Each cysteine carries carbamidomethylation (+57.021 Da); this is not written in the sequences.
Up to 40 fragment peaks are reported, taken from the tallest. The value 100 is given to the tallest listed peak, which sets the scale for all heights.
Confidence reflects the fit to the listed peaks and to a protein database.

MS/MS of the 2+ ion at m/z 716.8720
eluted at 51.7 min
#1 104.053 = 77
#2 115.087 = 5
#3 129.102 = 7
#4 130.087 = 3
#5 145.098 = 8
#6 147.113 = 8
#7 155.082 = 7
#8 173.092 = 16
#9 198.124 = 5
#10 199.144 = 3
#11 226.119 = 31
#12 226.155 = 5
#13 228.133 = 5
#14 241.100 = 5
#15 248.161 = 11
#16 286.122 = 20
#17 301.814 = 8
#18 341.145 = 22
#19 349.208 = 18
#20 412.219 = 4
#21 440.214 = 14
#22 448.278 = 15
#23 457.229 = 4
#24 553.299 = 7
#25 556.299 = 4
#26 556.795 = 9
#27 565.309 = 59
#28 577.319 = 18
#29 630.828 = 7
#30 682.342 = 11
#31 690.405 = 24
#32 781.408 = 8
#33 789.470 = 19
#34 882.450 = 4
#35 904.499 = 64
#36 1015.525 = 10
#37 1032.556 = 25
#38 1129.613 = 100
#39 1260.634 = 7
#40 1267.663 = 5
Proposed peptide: ATMPQDVLEVTTK, secure, 99%
Formula: C61H105N15O22S
Error: +1.1 ppm
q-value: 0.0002
Cleavage: one end was not made by the enzyme
Stretches of unproven order: A1-T2
Peaks accounted for: immonium M = 104.053, y1-H2O = 129.102, y1-NH3 = 130.087, a2 = 145.098, y1 = 147.113, b2-H2O = 155.082, b2 = 173.092, internal PQ-CO = 198.124, internal PQ = 226.119, y2 = 248.161, b3-H2O = 286.122, internal PQD = 341.145, y3 = 349.208, internal PQDV = 440.214, y4 = 448.278, internal DVLE = 457.229, internal PQDVL = 553.299, y10-H2O²⁺ = 556.299, y10-NH3²⁺ = 556.795, y10²⁺ = 565.309, y5 = 577.319, y11²⁺ = 630.828, internal PQDVLE = 682.342, y6 = 690.405, y7 = 789.470, y8 = 904.499, y9-NH3 = 1015.525, y9 = 1032.556, y10 = 1129.613

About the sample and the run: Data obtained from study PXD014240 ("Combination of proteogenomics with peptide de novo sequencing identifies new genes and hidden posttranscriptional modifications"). Sample origin: Sordaria macrospora. Sample conditions: strain: R19027 (wild type); genotype: wild type; genome: PRJNA391581; material: mycelium; time: 7 days; medium: BMM liquid medium; method: trypsin digestion, pH 8. enzyme=trypsin.